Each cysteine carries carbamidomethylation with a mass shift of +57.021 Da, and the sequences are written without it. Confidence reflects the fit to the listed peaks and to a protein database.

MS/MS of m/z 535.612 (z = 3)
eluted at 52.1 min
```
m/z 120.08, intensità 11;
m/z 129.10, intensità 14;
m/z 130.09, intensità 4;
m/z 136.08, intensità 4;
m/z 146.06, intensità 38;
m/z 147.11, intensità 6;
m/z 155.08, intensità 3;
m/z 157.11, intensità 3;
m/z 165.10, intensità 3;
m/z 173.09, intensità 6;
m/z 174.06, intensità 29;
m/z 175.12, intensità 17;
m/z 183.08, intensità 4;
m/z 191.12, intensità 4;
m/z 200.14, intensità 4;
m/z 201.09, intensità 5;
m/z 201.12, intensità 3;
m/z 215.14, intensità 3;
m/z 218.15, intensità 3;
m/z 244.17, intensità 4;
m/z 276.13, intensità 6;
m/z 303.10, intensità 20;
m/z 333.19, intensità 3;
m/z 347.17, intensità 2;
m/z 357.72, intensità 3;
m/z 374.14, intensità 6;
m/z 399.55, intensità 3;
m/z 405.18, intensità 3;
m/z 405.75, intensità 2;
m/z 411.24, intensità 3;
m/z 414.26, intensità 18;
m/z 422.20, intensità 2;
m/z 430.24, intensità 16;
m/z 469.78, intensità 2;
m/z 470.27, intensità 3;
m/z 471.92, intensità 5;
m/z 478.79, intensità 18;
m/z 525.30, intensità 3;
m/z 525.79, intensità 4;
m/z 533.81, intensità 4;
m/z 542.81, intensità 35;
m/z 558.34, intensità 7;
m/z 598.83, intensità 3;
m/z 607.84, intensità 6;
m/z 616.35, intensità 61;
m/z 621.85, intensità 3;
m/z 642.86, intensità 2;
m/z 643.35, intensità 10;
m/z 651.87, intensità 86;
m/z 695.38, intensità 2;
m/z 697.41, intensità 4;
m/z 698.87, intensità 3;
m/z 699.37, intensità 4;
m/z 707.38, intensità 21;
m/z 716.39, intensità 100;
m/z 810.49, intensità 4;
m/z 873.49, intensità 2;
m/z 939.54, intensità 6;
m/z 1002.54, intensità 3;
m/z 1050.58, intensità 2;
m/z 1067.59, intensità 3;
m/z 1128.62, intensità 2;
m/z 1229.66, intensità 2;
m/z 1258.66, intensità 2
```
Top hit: [Acetyl]-MEAFQELRKPSAR (0.99)
Mods: acetylation on the N-terminus
Bonds covered: 11 of 12
From protein: Chromosome alignment-maintaining phosphoprotein 1 (CHAMP1, Q96JM3)
Organism: Homo sapiens
Neutral mass: 1603.814 Da
Order not fixed by the main ion series: S11-A12
Peaks accounted for: {"175.12": "y1", "333.19": "y3", "430.24": "y4", "558.34": "y5", "357.72": "y6(2+)", "414.26": "y7(2+)", "478.79": "y8(2+)", "542.81": "y9(2+)", "616.35": "y10(2+)", "411.24": "y10(3+)", "651.87": "y11(2+)", "716.39": "y12(2+)", "174.06": "b1", "303.10": "b2", "374.14": "b3", "157.11": "y1-H2O", "697.41": "y6-NH3", "810.49": "y7-NH3", "405.75": "y7-NH3(2+)", "939.54": "y8-NH3", "469.78": "y8-H2O(2+)", "470.27": "y8-NH3(2+)", "1067.59": "y9-NH3", "533.81": "y9-H2O(2+)", "607.84": "y10-NH3(2+)", "642.86": "y11-H2O(2+)", "643.35": "y11-NH3(2+)", "707.38": "y12-H2O(2+)", "146.06": "a1", "173.09": "int. EA-CO", "183.08": "int. EA-H2O", "201.09": "int. EA", "276.13": "int. FQ", "347.17": "int. AFQ", "405.18": "int. FQE", "120.08": "immonium F"}

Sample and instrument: Species sampled: Homo sapiens. Protein cleavage by trypsin. Spectra were acquired by HCD fragmentation.